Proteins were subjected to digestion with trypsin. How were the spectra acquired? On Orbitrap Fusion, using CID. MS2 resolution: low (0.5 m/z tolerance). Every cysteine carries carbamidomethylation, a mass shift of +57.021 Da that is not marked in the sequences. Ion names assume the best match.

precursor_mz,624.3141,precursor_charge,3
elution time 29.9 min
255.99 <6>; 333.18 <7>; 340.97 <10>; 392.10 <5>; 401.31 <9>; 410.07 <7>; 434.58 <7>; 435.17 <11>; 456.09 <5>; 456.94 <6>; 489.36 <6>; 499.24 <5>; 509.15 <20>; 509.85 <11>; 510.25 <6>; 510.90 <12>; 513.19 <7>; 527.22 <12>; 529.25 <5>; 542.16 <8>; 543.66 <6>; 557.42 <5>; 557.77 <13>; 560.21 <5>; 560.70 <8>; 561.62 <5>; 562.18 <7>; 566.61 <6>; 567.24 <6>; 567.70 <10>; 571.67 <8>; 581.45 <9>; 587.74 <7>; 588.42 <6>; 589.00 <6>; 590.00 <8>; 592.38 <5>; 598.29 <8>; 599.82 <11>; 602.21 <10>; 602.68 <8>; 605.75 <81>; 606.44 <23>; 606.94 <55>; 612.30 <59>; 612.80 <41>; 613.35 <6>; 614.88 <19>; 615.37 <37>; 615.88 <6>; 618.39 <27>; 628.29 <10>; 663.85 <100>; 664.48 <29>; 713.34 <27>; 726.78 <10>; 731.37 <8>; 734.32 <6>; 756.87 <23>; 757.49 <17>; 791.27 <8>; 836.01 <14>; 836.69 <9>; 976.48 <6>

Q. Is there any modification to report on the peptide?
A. None.

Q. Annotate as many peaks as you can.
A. 401.31 y(3) | 731.37 y(6) | 599.82 y(10)^2 | 663.85 y(12)^2 | 756.87 y(14)^2 | 836.01 y(16)^2 | 557.77 y(16)^3 | 581.45 y(17)^3 | 527.22 b(6)-H2O | 598.29 b(7)-H2O | 726.78 b(15)-H2O^2 | 628.29 y(11)^2 or b(13)^2 | 713.34 y(13)^2 or y(6)-H2O | 618.39 p-H2O^3

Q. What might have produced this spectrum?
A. EAGTSVAGDSKHNTDILR
Confidence in the match: confident

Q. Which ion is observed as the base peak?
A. m/z 663.85 corresponds to y(12)^2, i.e. the last 12 residues (AGDSKHNTDILR), charge 2+.